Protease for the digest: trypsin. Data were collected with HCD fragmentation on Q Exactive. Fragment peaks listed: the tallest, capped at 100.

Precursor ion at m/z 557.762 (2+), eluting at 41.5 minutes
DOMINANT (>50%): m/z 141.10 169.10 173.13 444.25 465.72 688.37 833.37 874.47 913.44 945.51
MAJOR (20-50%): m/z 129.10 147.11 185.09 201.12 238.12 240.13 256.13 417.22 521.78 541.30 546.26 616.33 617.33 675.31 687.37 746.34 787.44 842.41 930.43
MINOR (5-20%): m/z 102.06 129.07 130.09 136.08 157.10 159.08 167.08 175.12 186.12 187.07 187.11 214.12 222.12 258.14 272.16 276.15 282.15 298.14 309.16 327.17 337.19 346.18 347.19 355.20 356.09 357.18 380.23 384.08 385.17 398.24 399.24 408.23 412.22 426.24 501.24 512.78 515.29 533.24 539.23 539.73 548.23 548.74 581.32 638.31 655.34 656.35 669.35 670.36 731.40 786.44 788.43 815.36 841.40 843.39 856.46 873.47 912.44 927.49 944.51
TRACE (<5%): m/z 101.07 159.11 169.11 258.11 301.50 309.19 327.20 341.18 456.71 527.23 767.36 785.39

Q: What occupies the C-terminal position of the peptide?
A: Arginine, R.

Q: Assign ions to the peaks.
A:
175.12: y_1 +R
346.18: y_4 +GGG
417.22: y_5 +A
546.26: y_6 +E
675.31: y_7 +E
746.34: y_8 +A
833.37: y_9 +S
930.43: y_10 +P
465.72: y_10^2+
501.24: y_11^2+ +A
185.09: b_2 +(+42.01)-AA
282.15: b_3 +P
815.36: y_9-H2O
456.71: y_10-H2O^2+
167.08: b_2-H2O
157.10: a_2
102.06: imm(E)

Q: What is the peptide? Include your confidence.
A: (+42.01)-AAPSAEEAGGGR [very strong]
Likely also present: APASVATAPAEK (2+), giving y_1 147.11, b_2 169.10, b_3 240.13, y_2 276.15, b_4 327.17, y_3 347.19, b_5 426.24, y_4 444.25, y_5 515.29, y_6 616.33, y_7 687.37, y_8 786.44, y_9 873.47, y_10 944.51